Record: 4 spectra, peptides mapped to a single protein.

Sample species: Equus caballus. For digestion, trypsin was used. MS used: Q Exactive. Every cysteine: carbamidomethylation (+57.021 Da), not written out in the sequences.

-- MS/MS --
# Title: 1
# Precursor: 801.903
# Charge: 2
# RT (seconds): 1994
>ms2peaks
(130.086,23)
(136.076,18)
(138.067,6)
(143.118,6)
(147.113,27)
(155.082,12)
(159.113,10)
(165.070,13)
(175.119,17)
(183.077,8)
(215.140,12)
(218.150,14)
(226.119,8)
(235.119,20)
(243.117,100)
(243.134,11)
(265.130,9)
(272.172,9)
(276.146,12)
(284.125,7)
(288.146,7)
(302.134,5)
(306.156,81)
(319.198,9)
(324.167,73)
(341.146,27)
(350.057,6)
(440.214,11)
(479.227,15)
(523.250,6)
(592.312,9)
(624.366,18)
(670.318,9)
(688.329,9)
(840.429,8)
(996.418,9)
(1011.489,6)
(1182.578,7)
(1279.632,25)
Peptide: SVHPGADVTFICTAK, 99%
Ion assignments:
130.086 y1-NH3
147.113 y1
155.082 int PG
159.113 a2
218.150 y2
226.119 int PGA
235.119 int HP
306.156 b3-H2O
319.198 y3
324.167 b3
341.146 int PGAD
440.214 int PGADV
479.227 y4
592.312 y5
840.429 y7
1011.489 b10
1182.578 y11
1279.632 y12

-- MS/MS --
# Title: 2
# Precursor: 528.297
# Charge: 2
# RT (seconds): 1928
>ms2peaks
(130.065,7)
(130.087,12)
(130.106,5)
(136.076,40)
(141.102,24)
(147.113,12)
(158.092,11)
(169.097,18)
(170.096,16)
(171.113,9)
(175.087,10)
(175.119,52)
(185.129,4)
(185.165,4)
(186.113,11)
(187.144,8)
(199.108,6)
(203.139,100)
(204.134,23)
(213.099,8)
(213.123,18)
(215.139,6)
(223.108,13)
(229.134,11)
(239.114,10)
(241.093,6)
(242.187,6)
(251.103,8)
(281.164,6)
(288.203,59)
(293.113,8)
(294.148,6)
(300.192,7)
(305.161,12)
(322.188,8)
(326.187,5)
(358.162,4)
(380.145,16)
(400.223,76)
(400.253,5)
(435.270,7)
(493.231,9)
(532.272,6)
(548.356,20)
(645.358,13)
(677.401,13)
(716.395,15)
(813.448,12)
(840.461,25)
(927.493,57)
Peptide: KSYEIIFR, 99%
Ion assignments:
136.076 Imm-Y
158.092 y1-NH3
175.119 y1
199.108 b2-NH3
305.161 y2-NH3
322.188 y2
380.145 int SYE
435.270 y3
493.231 int SYEI
548.356 y4
677.401 y5
716.395 b6-H2O
840.461 y6
927.493 y7

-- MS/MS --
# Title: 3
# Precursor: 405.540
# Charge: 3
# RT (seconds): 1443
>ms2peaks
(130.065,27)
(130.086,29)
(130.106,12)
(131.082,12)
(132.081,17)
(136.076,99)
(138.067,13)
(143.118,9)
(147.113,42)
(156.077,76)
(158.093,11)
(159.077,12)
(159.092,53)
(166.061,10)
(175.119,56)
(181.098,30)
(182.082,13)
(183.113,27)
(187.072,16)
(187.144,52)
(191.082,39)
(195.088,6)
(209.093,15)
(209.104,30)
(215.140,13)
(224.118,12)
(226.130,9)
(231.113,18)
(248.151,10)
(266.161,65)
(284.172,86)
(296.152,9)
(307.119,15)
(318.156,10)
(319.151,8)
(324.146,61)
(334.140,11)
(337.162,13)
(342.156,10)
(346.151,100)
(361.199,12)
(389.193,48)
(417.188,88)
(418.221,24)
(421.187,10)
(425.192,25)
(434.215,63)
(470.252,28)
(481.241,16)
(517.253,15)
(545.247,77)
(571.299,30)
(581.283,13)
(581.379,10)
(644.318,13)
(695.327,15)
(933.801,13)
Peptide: (pyro)-QPHAQVTWHK, 99%
Ion assignments:
130.086 y1-NH3
147.113 y1
159.092 Imm-W
181.098 a2
191.082 b2-H2O
209.093 b2
266.161 y2-H2O
284.172 y2
318.156 a3
337.162 int HAQ
346.151 b3
389.193 a4
417.188 b4
425.192 int TWH
434.215 int PHAQ
470.252 y3
517.253 a5
545.247 b5
571.299 y4
644.318 b6

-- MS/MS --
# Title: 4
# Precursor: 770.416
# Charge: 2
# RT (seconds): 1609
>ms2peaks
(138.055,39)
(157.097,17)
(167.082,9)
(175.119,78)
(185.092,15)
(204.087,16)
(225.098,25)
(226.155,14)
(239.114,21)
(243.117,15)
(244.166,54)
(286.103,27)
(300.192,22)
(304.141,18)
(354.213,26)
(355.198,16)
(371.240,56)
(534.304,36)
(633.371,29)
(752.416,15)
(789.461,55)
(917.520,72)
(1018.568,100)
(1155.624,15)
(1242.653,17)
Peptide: LSPSHTQGVVYPVR, 99%
Ion assignments:
157.097 int GV
167.082 int SP-H2O
175.119 y1
185.092 int SP
225.098 int SH
239.114 int HT
354.213 y3-NH3
371.240 y3
534.304 y4
633.371 y5
789.461 y7
917.520 y8
1018.568 y9
1155.624 y10
1242.653 y11

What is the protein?
Basement membrane-specific heparan sulfate proteoglycan core protein (HSPG2, F7DMY7).